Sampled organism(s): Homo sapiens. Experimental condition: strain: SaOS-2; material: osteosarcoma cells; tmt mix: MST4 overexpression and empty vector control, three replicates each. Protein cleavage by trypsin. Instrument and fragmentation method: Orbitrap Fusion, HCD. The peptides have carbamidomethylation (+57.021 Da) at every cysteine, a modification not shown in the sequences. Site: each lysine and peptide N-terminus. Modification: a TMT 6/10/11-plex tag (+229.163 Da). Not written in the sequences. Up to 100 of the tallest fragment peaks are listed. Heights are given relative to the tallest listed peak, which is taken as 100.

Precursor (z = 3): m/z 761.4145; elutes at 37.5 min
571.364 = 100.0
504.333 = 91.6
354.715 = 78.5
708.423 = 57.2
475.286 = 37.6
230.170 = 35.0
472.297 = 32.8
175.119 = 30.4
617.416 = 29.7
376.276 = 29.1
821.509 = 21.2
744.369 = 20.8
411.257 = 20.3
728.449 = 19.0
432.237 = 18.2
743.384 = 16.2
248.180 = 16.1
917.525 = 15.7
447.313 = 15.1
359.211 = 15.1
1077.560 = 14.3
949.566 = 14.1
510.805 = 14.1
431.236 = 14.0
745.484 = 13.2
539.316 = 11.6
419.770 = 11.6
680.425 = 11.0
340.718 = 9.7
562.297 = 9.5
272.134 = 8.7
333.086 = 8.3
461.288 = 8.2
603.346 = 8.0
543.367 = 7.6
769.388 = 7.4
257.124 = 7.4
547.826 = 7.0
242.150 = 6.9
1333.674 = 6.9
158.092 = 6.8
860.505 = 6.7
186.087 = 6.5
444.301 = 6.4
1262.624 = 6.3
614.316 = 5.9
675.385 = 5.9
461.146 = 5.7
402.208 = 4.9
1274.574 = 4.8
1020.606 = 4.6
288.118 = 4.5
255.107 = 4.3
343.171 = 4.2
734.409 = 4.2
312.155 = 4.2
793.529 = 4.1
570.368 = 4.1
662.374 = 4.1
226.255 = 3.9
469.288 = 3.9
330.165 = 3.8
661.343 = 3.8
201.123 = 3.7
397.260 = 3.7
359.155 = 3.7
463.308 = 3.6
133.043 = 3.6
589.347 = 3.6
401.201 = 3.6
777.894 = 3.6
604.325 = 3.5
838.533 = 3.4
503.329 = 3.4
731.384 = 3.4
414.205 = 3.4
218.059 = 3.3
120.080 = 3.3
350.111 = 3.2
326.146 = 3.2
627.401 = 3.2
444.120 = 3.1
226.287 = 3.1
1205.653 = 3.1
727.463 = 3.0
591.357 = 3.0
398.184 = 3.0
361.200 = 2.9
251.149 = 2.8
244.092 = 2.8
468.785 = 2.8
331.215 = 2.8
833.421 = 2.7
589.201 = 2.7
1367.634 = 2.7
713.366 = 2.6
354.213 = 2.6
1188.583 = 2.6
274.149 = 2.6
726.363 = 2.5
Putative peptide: EIVHIQAGQCGN[+0.9840]QIGAK
Confidence: tentative, 50%
Other candidates: EIVHLQAGQCGN[+0.9840]QIGAK, tentative, 50%
Peaks accounted for, taking the likeliest candidate: 571.364 [b3] | 504.333 [y3] | 354.715 [b4²⁺] | 708.423 [b4] | 475.286 [b6²⁺] | 230.170 [cleaved tag] | 472.297 [b2] | 617.416 [y4] | 376.276 [y1] | 821.509 [b5] | 411.257 [b5²⁺] | 728.449 [y5-NH3] | 917.525 [y7] | 447.313 [y2] | 359.211 [b1] | 1077.560 [y8] | 949.566 [b6] | 510.805 [b7²⁺] | 745.484 [y5] | 539.316 [b8²⁺] | 680.425 [a4] | 333.086 [internal-CGN[+0.9840]] | 603.346 [b9²⁺] | 543.367 [a3] | 769.388 [b12²⁺] | 257.124 [internal-QAG] | 242.150 [internal-IQ] | 1333.674 [y11] | 158.092 [internal-GQ-CO] | 860.505 [y6] | 186.087 [internal-GQ] | 444.301 [a2] | 1262.624 [y10] | 461.146 [internal-QCGN[+0.9840]] | 1020.606 [b7] | 133.043 [immonium C(cam)] | 218.059 [internal-CG] | 251.149 [internal-HI] | 244.092 [internal-N[+0.9840]Q] | 331.215 [a1] | 833.421 [b13²⁺] | 1188.583 [y9-NH3]